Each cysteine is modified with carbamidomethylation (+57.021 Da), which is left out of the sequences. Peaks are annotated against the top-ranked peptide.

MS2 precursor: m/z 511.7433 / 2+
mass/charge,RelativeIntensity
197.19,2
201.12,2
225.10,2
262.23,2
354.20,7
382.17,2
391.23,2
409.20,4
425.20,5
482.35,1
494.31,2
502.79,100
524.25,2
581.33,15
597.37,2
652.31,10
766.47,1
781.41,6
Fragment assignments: 262.23: y2 +DK, 409.20: y3 +F, 524.25: y4 +D, 581.33: y5 +G, 652.31: y6 +A, 781.41: y7 +E, 382.17: y7-H2O 2+, 225.10: b2-NH3, 354.20: b3-NH3, 425.20: b4-NH3, 482.35: b5-NH3, 597.37: b6-NH3, 502.79: prec-H2O 2+
Candidate peptides:
* QIEAGDFDK 0.99
Elemental formula: C44H67N11O17 | Calculated monoisotopic mass: 1021.4716 Da | Precursor mass error: +0.4 ppm | Explained intensity: 94% | Protein match: 5-methyltetrahydropteroyltriglutamate--homocysteine methyltransferase (metE, A6QE38) | Location: 269-277 | Organism: Staphylococcus aureus | Measured neutral mass: 1021.472 Da | Order taken from the database: Q1-I2, D8-K9

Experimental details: The sample comes from Staphylococcus aureus subsp. aureus str. Newman. Sample conditions: strain: Newman; material: cells; medium: chemically defined medium without methionine; treatment: methionine addition after methionine deprivation; dose: 10 mM methionine; time: 60 min after methionine addition; method: Orbitrap Elite, label-free. Protease for the digest: trypsin. The method of fragmentation was CID. Expect fragment mass errors of up to 0.5 m/z.